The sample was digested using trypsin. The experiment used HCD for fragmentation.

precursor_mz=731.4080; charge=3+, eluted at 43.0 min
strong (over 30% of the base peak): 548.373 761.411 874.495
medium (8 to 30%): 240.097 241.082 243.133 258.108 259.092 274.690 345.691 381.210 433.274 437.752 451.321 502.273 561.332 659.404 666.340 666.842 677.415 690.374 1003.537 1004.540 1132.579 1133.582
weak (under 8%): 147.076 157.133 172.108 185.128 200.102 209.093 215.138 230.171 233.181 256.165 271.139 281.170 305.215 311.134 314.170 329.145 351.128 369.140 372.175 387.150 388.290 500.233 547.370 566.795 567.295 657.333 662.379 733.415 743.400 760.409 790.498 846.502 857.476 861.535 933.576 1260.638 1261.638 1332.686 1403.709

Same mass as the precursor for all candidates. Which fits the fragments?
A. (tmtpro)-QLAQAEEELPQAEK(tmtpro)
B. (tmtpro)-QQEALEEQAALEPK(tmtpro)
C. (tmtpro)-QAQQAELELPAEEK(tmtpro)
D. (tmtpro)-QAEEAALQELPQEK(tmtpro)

B ((tmtpro)-QQEALEEQAALEPK(tmtpro)). b and y ions with a match: 2 for A, 14 for B, 2 for C and 2 for D.

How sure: almost certain, 99%
Assigned peaks: [(548.373, "y2"), (761.411, "b4"), (874.495, "b5"), (1004.540, "b6 M+1"), (690.374, "b3"), (1003.537, "b6"), (451.321, "y1"), (1133.582, "b7 M+1"), (243.133, "int. LE"), (659.404, "y3-H2O"), (1132.579, "b7"), (240.097, "int. QE-H2O"), (433.274, "b1"), (241.082, "int. EE-H2O"), (677.415, "y3"), (274.690, "y2 2+"), (258.108, "int. QE"), (259.092, "int. EE"), (561.332, "b2"), (790.498, "y4"), (157.133, "int. AL-CO"), (369.140, "int. EEQ-H2O"), (200.102, "int. QA"), (185.128, "int. AL"), (305.215, "intact tag"), (311.134, "int. QEA-H2O"), (861.535, "y5"), (387.150, "int. EEQ"), (314.170, "int. EAL"), (733.415, "a4"), (372.175, "int. LEE"), (271.139, "int. QAA"), (846.502, "a5"), (329.145, "int. QEA"), (215.138, "int. LE-CO"), (1261.638, "b8 M+1"), (172.108, "int. QA-CO"), (1260.638, "b8"), (743.400, "b4-H2O"), (662.379, "a3"), (500.233, "int. LEEQ"), (256.165, "int. AAL"), (857.476, "b5-NH3")]